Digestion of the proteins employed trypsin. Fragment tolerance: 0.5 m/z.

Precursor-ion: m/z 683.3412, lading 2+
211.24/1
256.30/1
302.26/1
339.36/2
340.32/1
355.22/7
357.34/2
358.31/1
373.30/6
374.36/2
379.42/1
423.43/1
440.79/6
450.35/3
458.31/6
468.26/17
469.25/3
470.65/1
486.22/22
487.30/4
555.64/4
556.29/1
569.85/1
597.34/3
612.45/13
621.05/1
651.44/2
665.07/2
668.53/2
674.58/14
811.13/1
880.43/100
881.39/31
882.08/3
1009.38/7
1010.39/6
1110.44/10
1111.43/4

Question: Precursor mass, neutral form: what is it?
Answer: 1364.668 Da, which is the difference m/z − 1.00728 multiplied by 2.

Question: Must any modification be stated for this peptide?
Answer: Yes, the peptide has oxidation on M9.

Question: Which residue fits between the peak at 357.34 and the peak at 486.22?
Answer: gap=128.88; residue=glutamate (E); residue mass=129.04

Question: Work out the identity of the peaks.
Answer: 450.35 [y4] | 597.34 [y5] | 880.43 [y8] | 440.79 [y8++] | 1009.38 [y9] | 1110.44 [y10] | 555.64 [y10++] | 612.45 [y11++] | 357.34 [b4] | 486.22 [b5] | 339.36 [b4-H2O] | 468.26 [b5-H2O] | 458.31 [a5] | 674.58 [precursor-H2O++] | 469.25 [b5-H2O iso1] | 487.30 [b5 iso1] | 881.39 [y8 iso1] | 1010.39 [y9 iso1] | 1111.43 [y10 iso1]

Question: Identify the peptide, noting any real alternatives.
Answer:
1) AAITEPSVM(ox)MTAK: highly likely
2) AAITEPSVMM(ox)TAK: less likely
Localization is not certain.

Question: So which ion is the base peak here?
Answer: The peak at m/z 880.43 comes from y8, that is, the last 8 residues (PSVMMTAK), charge 1+.

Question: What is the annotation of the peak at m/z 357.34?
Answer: m/z 357.34, ion b4, the first 4 residues (AAIT), charge 1+.

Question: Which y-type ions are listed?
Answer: y4, y5, y8, y9, y10 and y11.